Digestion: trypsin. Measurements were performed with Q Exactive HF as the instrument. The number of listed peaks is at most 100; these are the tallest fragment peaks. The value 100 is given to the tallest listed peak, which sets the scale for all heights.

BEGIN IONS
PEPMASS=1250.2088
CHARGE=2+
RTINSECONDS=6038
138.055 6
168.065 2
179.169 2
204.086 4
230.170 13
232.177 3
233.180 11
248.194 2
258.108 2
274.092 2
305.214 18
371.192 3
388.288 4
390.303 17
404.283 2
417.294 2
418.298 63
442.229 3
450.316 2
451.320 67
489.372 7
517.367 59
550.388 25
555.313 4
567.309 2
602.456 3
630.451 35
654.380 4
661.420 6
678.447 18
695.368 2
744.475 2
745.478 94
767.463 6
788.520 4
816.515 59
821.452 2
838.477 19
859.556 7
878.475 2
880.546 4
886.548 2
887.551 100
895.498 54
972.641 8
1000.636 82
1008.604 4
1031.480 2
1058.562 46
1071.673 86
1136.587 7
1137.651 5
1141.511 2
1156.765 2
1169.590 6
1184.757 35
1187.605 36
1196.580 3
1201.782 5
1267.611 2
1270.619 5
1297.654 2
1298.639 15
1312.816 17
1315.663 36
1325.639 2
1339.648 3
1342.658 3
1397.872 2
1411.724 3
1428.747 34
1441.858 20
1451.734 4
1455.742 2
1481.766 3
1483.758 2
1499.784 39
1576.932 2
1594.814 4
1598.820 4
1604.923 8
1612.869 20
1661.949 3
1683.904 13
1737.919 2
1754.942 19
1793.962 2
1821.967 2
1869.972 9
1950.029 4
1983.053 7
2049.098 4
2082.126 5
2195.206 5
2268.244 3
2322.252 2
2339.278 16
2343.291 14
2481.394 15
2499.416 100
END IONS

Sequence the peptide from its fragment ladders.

The precursor at m/z 1250.2088, charge 2+, has a neutral mass of 2498.403 Da.

Reading the y ions from the C-terminus, with water plus a proton (19.018) as the start:
y1 451.320: +432.302 = K(+304.21)
y2 550.388: +99.068 = V
y3 678.447: +128.059 = Q
y4 838.477: +160.030 = C(+57.02)
y5 895.498: +57.021 = G
y6 1058.562: +163.064 = Y
y7 1187.605: +129.043 = E
y8 1315.663: +128.058 = Q
y9 1428.747: +113.084 = L/I
y10 1499.784: +71.037 = A
y11 1612.869: +113.085 = L/I
y12 1683.904: +71.035 = A
y13 1754.942: +71.038 = A
y14 1869.972: +115.030 = D
y15 1983.053: +113.081 = L/I
y16 2082.126: +99.073 = V
What remains between the final y ion and the whole peptide (MH+)? 417.28 = L/I with the terminal +304.21

In the b series, reading runs from the N-terminus and begins at a proton (1.007):
b1 418.298: +417.291 = L/I with the terminal +304.21
b2 517.367: +99.069 = V
b3 630.451: +113.084 = L/I
b4 745.478: +115.027 = D
b5 816.515: +71.037 = A
b6 887.551: +71.036 = A
b7 1000.636: +113.085 = L/I
b8 1071.673: +71.037 = A
b9 1184.757: +113.084 = L/I
b10 1312.816: +128.059 = Q
b11 1441.858: +129.042 = E
b12 1604.923: +163.065 = Y
b13 1661.949: +57.026 = G
b14 1821.967: +160.018 = C(+57.02)
b15 1950.029: +128.062 = Q
b16 2049.098: +99.069 = V
Step from the last b ion to MH+ less water: 432.30 = K(+304.21)

The sequence assigned to this spectrum is (tmtpro)-LVLDAALALQEYGC(cam)QVK(tmtpro), and its computed mass is 2498.406 Da. The mass differences alone cannot distinguish L from I.

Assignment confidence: 99%
Matched peaks: 258.108 -> QE internal, 305.214 -> cleaved tag, 371.192 -> LQE internal, 390.303 -> a1, 418.298 -> b1, 442.229 -> ALQE internal, 451.320 -> y1, 489.372 -> a2, 517.367 -> b2, 550.388 -> y2, 602.456 -> a3, 630.451 -> b3, 661.420 -> y3-NH3, 678.447 -> y3, 745.478 -> b4, 788.520 -> a5, 816.515 -> b5, 821.452 -> y4-NH3, 838.477 -> y4, 859.556 -> a6, 878.475 -> y5-NH3, 887.551 -> b6, 895.498 -> y5, 972.641 -> a7, 1000.636 -> b7, 1058.562 -> y6, 1071.673 -> b8, 1156.765 -> a9, 1169.590 -> y7-H2O, 1184.757 -> b9, 1187.605 -> y7, 1297.654 -> y8-H2O, 1298.639 -> y8-NH3, 1312.816 -> b10, 1315.663 -> y8, 1411.724 -> y9-NH3, 1428.747 -> y9, 1441.858 -> b11, 1481.766 -> y10-H2O, 1499.784 -> y10, 1576.932 -> a12, 1604.923 -> b12, 1612.869 -> y11, 1661.949 -> b13, 1683.904 -> y12, 1737.919 -> y13-NH3, 1754.942 -> y13, 1821.967 -> b14, 1869.972 -> y14, 1950.029 -> b15, 1983.053 -> y15, 2049.098 -> b16, 2082.126 -> y16, 2499.416 -> precursor